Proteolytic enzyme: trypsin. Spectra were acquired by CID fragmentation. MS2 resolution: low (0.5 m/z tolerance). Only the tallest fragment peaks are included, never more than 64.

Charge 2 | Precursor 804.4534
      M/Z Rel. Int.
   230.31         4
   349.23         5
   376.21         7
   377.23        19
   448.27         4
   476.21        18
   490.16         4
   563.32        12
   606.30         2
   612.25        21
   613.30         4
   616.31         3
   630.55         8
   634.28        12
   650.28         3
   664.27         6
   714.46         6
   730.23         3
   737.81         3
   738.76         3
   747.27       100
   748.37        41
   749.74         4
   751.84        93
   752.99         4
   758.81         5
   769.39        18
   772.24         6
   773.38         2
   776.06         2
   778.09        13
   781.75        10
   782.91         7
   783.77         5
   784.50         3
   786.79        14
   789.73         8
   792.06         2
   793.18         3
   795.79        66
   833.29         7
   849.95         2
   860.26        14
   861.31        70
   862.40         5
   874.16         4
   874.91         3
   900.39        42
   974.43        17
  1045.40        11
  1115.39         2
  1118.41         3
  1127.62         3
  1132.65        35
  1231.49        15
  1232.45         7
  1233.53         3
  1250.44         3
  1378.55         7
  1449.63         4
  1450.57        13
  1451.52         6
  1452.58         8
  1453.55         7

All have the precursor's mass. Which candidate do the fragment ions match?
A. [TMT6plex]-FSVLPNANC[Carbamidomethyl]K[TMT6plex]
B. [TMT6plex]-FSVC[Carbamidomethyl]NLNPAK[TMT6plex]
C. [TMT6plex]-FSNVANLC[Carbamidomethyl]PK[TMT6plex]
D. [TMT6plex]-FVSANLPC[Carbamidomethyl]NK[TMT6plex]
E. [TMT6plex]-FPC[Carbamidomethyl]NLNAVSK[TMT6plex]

Best fit: D

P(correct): 99%
Peak assignments: 349.23 -> a_1, 376.21 -> y_1, 377.23 -> b_1, 448.27 -> a_2, 476.21 -> b_2, 490.16 -> y_2, 563.32 -> b_3, 606.30 -> a_4, 634.28 -> b_4, 650.28 -> y_3, 747.27 -> y_4, 795.79 -> parent-H2O++, 860.26 -> y_5, 861.31 -> b_6, 862.40 -> b_6 M+1, 974.43 -> y_6, 1045.40 -> y_7, 1115.39 -> y_8-NH3, 1118.41 -> b_8, 1132.65 -> y_8, 1231.49 -> y_9